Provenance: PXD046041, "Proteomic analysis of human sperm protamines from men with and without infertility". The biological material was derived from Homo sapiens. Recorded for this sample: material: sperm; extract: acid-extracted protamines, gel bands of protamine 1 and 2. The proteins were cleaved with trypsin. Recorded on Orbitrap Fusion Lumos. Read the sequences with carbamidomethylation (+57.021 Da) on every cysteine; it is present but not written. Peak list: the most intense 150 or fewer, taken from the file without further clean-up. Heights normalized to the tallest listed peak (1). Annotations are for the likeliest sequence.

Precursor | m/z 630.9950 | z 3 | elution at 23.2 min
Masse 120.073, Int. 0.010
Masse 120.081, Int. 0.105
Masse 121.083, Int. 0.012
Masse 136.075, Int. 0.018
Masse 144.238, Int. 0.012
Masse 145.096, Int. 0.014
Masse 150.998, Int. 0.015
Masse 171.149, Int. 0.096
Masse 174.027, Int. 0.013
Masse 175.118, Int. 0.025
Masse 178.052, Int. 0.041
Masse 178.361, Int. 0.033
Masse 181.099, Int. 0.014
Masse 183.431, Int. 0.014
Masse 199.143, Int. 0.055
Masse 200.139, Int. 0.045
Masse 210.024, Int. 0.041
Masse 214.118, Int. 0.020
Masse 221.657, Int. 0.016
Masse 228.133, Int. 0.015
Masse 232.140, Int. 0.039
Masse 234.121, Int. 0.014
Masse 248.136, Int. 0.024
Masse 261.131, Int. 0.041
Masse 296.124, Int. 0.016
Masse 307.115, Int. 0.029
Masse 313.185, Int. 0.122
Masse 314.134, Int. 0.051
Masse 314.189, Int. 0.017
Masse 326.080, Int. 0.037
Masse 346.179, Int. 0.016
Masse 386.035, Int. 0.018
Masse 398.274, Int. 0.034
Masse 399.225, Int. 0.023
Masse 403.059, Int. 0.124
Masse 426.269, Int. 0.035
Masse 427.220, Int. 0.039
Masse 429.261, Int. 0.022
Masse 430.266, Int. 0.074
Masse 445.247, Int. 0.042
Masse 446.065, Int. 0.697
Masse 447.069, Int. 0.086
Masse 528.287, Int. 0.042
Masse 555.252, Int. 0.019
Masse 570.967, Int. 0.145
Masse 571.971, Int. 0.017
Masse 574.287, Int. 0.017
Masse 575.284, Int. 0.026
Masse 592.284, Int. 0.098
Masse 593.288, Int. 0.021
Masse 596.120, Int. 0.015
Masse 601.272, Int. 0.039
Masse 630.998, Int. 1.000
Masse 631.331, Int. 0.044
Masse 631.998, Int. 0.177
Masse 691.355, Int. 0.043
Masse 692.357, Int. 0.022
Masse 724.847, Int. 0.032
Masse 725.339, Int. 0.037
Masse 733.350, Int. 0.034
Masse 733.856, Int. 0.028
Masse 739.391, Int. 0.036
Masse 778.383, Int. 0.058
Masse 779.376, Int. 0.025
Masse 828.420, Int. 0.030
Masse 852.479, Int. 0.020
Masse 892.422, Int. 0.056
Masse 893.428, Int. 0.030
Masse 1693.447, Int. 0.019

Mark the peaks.
175.118 y1 +R, 232.140 y2 +G, 445.247 y4 +NV, 592.284 y5 +M(+15.99), 691.355 y6 +V, 346.179 y6^2+, 778.383 y7 +S, 892.422 y8 +N, 733.350 y13^2+, 199.143 b2 +VV, 313.185 b3 +N, 426.269 b4 +L, 739.391 b7 +PTD, 852.479 b8 +L, 528.287 y5-CH4SO, 724.847 y13-NH3^2+, 171.149 a2, 398.274 a4, 296.124 internal PTD-H2O, 314.134 internal PTD, 574.287 internal PTDLF, 120.081 imm F, 121.083 imm F isotope, 314.189 b3 isotope, 593.288 y5 isotope, 692.357 y6 isotope, 733.856 y13^2+ isotope, 893.428 y8 isotope

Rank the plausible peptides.
VVNLPTDLFNSVM(+15.99)NVGR
P(correct): 0.99
Close rivals: n/a